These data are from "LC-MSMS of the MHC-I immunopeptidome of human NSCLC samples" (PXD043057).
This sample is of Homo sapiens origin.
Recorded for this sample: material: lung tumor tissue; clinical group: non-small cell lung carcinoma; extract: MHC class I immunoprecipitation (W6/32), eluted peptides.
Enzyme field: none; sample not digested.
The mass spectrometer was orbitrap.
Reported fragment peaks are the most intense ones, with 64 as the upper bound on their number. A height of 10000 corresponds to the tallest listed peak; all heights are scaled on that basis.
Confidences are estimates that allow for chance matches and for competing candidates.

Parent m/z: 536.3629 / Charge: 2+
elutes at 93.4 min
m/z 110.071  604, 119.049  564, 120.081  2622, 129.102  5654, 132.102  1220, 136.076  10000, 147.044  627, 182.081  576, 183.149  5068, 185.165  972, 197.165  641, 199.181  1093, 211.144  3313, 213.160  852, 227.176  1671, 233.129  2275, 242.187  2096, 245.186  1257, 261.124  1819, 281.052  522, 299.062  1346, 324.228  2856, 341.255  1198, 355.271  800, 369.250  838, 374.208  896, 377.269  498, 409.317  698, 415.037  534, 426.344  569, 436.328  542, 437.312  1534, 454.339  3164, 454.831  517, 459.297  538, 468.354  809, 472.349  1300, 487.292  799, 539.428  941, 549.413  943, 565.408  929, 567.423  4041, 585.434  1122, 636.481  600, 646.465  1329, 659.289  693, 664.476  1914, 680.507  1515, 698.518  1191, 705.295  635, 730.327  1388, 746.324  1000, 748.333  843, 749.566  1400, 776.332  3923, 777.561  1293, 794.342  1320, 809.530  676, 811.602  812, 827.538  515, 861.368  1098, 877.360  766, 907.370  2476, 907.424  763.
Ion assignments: 132.102 (y(1)) | 245.186 (y(2)) | 472.349 (y(4)) | 585.434 (y(5)) | 698.518 (y(6)) | 811.602 (y(7)) | 454.831 (y(8)²⁺) | 261.124 (b(2)) | 374.208 (b(3)) | 487.292 (b(4)) | 827.538 (b(7)) | 227.176 (y(2)-H2O) | 454.339 (y(4)-H2O) | 809.530 (b(7)-H2O) | 233.129 (a(2)) | 459.297 (a(4)) | 324.228 (PLL internal) | 341.255 (LKV internal) | 355.271 (LLK internal) | 437.312 (PLLL internal) | 468.354 (LLLK internal) | 565.408 (PLLLK internal) | 664.476 (PLLLKV internal) | 136.076 (imm. Y)
Ranked matches: {"YPLLLKVLL": 0.99}
Mods: none | Elemental formula: C55H94N10O11 | Calculated mass: 1070.7104 Da | Precursor error: +0.8 ppm | Share of listed intensity explained: 41% | Bond coverage: 7 of 8 | From protein: WD repeat- and FYVE domain-containing protein 4 (WDFY4, Q6ZS81) | Location: 315-323 | Measured neutral mass: 1070.711 Da